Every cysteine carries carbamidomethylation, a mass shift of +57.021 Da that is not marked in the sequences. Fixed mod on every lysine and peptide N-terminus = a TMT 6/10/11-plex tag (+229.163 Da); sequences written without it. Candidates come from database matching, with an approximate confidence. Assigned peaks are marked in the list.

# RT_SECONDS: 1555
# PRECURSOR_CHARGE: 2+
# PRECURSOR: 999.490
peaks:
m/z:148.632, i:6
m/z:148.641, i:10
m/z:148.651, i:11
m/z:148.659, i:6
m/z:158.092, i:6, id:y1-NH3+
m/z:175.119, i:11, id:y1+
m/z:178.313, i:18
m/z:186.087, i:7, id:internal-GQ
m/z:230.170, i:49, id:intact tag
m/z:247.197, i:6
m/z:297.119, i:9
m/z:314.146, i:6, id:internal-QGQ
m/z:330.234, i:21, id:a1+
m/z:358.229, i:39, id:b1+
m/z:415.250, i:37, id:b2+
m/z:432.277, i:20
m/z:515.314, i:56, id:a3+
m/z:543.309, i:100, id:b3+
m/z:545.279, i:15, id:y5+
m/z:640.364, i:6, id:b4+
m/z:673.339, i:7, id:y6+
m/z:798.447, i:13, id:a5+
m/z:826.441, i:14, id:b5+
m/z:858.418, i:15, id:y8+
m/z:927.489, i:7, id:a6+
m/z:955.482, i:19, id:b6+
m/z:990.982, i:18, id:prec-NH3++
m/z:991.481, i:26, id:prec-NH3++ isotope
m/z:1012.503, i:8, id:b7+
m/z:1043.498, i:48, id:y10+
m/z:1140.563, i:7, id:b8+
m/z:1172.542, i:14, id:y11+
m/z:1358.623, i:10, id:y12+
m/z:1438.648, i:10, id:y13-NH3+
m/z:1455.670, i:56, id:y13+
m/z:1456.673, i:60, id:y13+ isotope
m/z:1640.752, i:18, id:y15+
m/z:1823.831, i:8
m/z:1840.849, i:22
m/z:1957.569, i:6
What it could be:
- QGQPWEGQGQQGQQGR [0.99]
PTMs: only the fixed ones
Chemical formula: C80[13C]4H129N28[15N]O28
Calculated monoisotopic mass: 1996.9666 Da
Share of listed intensity explained: 85%
Order taken from the database: G9-Q10, G12-G15

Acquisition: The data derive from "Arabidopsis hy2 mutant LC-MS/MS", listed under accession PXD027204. Organism: Arabidopsis thaliana. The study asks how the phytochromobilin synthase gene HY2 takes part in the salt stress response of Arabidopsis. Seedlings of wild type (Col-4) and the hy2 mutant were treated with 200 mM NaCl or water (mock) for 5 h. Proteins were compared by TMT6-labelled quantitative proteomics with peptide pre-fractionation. Seedlings lysed in urea/SDS buffer, FASP digestion, TMT6 labelling, offline pre-fractionation on Ultimate 3000, nano-LC-MS/MS on Orbitrap Fusion Lumos with EASY-nLC; Proteome Discoverer 2.1 and Scaffold Q+. Sample details: strain: Col-4; material: seedlings; genotype: wild type; medium: half-strength Murashige and Skoog, 1% sucrose, agar; fraction: 5. Digestion was done with trypsin. Instrument: Orbitrap Fusion Lumos, HCD.